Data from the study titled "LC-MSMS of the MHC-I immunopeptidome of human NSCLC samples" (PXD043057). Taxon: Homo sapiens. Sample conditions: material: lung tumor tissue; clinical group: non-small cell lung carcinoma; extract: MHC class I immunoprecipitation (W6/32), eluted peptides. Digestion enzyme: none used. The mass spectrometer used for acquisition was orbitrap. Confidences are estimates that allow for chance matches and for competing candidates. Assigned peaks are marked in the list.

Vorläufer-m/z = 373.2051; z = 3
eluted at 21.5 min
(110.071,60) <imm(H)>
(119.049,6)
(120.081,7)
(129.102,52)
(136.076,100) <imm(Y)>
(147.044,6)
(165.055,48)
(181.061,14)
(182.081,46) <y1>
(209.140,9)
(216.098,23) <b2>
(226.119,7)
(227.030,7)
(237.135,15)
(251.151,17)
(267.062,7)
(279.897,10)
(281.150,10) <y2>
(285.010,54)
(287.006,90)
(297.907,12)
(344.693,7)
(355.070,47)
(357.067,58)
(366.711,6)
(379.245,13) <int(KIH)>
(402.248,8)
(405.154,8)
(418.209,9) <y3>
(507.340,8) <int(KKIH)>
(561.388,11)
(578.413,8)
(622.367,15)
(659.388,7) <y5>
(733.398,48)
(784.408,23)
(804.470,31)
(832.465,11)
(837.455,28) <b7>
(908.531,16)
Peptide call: SQDKKIHVY
Reliability: almost certain
Modified residues: none | Chemical formula: C50H80N14O15 | Calculated mass: 1116.5928 Da | Precursor error: +0.6 ppm | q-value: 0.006 | Source protein: 14 kDa phosphohistidine phosphatase (PHPT1, Q9NRX4) | Position in protein: 83-91 | Species: Homo sapiens | Order taken from the database: S1-Q2, D3-K4, K5-I6